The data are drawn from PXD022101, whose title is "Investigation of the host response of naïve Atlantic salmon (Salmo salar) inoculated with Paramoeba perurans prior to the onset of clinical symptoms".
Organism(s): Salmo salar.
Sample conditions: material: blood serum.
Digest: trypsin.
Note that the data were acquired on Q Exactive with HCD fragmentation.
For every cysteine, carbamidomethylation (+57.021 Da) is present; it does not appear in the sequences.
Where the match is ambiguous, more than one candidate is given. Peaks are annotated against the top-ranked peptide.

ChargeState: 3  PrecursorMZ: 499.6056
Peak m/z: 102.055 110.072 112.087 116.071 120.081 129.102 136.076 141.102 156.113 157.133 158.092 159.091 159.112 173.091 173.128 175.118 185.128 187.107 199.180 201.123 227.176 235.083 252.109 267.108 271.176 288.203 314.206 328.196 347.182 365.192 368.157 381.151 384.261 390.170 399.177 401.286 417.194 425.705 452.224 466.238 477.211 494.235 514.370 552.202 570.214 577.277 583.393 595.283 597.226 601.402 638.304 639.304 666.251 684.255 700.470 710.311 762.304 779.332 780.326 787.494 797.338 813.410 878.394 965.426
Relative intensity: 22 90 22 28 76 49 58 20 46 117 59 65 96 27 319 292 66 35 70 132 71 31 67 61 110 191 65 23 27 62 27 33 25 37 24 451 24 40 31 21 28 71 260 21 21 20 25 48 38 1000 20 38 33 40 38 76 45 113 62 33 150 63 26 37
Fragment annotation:
175.12: y1 +R
288.20: y2 +L
401.29: y3 +I
514.37: y4 +L
601.40: y5 +S
700.47: y6 +V
787.49: y7 +S
365.19: b3 +INH
494.24: b4 +E
595.28: b5 +T
710.31: b6 +D
797.34: b7 +S
399.18: b7 2+
158.09: y1-NH3
271.18: y2-NH3
384.26: y3-NH3
583.39: y5-H2O
347.18: b3-H2O
477.21: b4-NH3
577.28: b5-H2O
779.33: b7-H2O
390.17: b7-H2O 2+
878.39: b8-H2O
965.43: b9-H2O
466.24: a4
159.11: int SV-CO
173.13: int SL-CO
187.11: int SV
199.18: int LI-CO
201.12: int SL
227.18: int LI
252.11: int NH
267.11: int HE
314.21: int SLI
368.16: int HET
381.15: int NHE
102.06: imm(E)
110.07: imm(H)
112.09: imm(R-NH3)
Suggested sequence: INHETDSVSLILR [very strong, 99%]
Modified residues: none | Formula: C64H109N19O22 | Mass error: -3.0 ppm | Share of listed intensity explained: 80% | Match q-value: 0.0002 | Protein's organism: Salmo salar | Residues the ladder does not order: I1-H3